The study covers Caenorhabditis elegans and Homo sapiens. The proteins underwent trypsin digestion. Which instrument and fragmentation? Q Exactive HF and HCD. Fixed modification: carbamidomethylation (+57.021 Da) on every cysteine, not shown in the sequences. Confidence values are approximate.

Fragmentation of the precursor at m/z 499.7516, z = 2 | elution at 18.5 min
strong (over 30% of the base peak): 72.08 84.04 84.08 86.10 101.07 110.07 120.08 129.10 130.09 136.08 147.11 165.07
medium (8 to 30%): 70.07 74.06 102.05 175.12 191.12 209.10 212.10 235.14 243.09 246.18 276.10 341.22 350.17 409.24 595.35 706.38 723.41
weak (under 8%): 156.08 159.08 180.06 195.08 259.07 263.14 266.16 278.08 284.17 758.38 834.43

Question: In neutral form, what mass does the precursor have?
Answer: First m/z − 1.00728, then × 2: 997.489 Da.

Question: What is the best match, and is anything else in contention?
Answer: M[Oxidation]QQSVYVK (very high)

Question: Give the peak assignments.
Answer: 72.08 is Imm-V | 84.04 is Imm-Q-17 | 84.08 is Imm-K-17 | 101.07 is Imm-Q | 129.10 is y1-18 | 130.09 is y1-17 | 136.08 is Imm-Y | 147.11 is y1 | 212.10 is b2-64 | 246.18 is y2 | 259.07 is b2-17 | 276.10 is b2 | 350.17 is int(SVY) | 409.24 is y3 | 595.35 is y5 | 706.38 is y6-17 | 834.43 is y7-17

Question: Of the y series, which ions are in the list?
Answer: y1, y2, y3 and y5.

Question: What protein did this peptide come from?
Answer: Kinectin (KTN1, Q86UP2, Homo sapiens), residues 671 to 678.

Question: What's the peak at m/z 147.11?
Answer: For m/z 147.11, the assignment is y1: the last residue (K), charge 1+.